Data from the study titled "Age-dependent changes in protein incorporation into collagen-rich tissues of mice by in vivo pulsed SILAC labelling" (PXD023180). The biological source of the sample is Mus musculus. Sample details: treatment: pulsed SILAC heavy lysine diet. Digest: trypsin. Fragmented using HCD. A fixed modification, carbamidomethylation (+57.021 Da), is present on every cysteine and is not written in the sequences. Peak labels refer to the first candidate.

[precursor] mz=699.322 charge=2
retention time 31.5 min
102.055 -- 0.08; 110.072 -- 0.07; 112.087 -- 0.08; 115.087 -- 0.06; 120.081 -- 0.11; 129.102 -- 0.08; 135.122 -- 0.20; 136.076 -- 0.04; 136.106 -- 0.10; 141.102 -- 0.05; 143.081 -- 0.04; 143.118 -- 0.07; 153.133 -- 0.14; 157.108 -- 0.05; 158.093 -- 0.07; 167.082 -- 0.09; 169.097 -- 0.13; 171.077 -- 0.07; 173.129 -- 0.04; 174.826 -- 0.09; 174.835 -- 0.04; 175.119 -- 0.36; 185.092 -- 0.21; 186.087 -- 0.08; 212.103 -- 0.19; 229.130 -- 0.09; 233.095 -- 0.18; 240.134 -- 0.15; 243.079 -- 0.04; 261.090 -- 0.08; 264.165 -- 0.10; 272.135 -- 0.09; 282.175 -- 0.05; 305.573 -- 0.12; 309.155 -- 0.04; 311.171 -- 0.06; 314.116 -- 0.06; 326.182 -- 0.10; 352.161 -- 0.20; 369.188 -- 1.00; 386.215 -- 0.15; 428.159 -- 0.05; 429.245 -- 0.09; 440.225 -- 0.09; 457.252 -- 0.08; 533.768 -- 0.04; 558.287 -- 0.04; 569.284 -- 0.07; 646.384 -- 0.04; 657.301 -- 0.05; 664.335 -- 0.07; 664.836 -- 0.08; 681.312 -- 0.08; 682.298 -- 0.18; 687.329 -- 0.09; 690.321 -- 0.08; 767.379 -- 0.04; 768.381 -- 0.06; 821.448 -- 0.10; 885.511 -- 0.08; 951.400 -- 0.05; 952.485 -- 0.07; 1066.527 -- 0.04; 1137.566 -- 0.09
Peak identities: y1 (153.133), y2 (282.175), y3 (429.245), y4 (558.287), y5 (687.329), y6 (821.448), y7 (952.485), y8 (1066.527), y8²⁺ (533.768), y9 (1137.566), y9²⁺ (569.284), b2 (261.090), y1-H2O (135.122), y1-NH3 (136.106), y2-H2O (264.165), b2-H2O (243.079), b3-H2O (314.116), b4-H2O (428.159), b8-H2O (951.400), a1 (102.055), a2 (233.095), p-H2O²⁺ (690.321), imm. F (120.081)
Potential peptides:
1) EMANMK[+6.0201]EEFEK[+6.0201] - 90%
Modifications: a heavy SILAC label on K6 and a heavy SILAC label on K11
Elemental formula: C46[13C]12H92N14O21S2
Monoisotopic mass: 1396.6405 Da
Matched intensity: 29%
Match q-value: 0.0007
Protein: Myosin-1 (Myh1, Q5SX40)
Species: Mus musculus
Stretches of unproven order: E1-M2